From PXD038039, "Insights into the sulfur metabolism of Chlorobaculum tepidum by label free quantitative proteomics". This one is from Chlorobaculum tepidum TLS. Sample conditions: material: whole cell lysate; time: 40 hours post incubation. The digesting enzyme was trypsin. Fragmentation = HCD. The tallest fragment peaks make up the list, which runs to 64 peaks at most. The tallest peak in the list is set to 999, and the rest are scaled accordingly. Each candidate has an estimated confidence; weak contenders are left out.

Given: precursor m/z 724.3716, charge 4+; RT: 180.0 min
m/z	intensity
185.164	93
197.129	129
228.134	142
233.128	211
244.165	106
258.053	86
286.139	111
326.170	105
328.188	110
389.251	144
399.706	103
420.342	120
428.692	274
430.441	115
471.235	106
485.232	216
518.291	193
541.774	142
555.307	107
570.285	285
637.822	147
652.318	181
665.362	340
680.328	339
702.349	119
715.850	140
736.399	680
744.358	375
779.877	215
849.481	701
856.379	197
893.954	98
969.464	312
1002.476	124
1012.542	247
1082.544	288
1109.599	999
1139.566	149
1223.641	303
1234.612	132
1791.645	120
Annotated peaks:
389.251	y3 +TIR
518.291	y4 +E
665.362	y5 +F
736.399	y6 +A
849.481	y7 +L
1012.542	y8 +Y
1109.599	y9 +P
555.307	y9^2
1223.641	y10 +N
856.379	b7
428.692	b7^2
969.464	b8 +L
485.232	b8^2
1082.544	b9 +I
541.774	b9^2
1139.566	b10 +G
570.285	b10^2
680.328	b12^2 +YG
715.850	b13^2 +A
744.358	b14^2 +G
779.877	b15^2 +A
228.134	int IN
Suggested sequence: TVHHFSM(+15.99)LIGYGAGAINPYLAFETIR
Confidence: 99%
Modifications: oxidation on M7
Monoisotopic mass: 2893.4585 Da
Precursor error: -0.4 ppm
Cleavages seen: 16 of 25
Observed mass: 2893.457 Da